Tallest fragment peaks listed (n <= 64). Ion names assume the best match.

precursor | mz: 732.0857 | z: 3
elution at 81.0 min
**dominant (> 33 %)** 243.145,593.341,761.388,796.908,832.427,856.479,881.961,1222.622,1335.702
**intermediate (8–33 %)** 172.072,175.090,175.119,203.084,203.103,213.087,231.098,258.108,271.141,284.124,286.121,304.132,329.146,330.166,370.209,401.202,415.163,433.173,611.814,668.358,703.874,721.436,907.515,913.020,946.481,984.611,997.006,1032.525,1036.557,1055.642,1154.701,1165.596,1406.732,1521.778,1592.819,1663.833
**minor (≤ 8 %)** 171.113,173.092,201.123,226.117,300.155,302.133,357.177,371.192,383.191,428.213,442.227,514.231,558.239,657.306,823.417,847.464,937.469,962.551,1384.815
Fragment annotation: 984.611 y9, 1055.642 y10, 1384.815 y13, 856.479 y16^2+, 913.020 y17^2+, 962.551 y18^2+, 172.072 b1, 271.141 b2, 370.209 b3, 847.464 y16-H2O^2+, 243.145 a2
Proposed peptide: [+57.0215]-NVVLPTETEVAPAKDVTLLK (0.35)
Neutral mass: 2193.235 Da

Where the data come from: Sample origin: Homo sapiens. Sample details: material: anti-Flag immunoprecipitate from whole-cell lysate; extract: Flag affinity pull-down, SDS-PAGE gel bands. Enzyme used for proteolysis: trypsin. The instrument was Q Exactive HF, and the fragmentation method was HCD.